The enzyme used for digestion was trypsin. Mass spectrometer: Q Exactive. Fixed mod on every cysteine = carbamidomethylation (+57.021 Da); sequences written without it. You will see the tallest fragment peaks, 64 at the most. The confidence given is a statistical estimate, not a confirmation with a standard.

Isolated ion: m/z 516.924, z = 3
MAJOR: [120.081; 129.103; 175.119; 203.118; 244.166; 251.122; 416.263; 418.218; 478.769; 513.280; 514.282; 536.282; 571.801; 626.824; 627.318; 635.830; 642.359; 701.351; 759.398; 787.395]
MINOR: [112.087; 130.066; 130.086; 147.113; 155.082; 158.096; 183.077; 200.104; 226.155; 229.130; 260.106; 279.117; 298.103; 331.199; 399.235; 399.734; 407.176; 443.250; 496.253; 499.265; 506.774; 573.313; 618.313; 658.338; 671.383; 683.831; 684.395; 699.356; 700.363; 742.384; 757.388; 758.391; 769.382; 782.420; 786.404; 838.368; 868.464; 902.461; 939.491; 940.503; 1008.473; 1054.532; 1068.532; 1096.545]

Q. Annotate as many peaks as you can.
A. 175.119 y1, 416.263 y4, 642.359 y6, 399.734 y7²⁺, 443.250 y8²⁺, 478.769 y9²⁺, 536.282 y10²⁺, 571.801 y11²⁺, 635.830 y12²⁺, 701.351 y13²⁺, 279.117 b2, 407.176 b3, 229.130 y2-NH3, 399.235 y4-NH3, 868.464 y8-NH3, 1054.532 y10-NH3, 626.824 y12-H2O²⁺, 627.318 y12-NH3²⁺, 251.122 a2, 200.104 internal-QA, 260.106 internal-MQ, 112.087 immonium R-NH3, 120.081 immonium F

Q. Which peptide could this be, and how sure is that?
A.
1. FMQADASRPEGLAR [99%]

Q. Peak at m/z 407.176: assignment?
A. It is b3 at m/z 407.176: the first 3 residues (FMQ), charge 1+.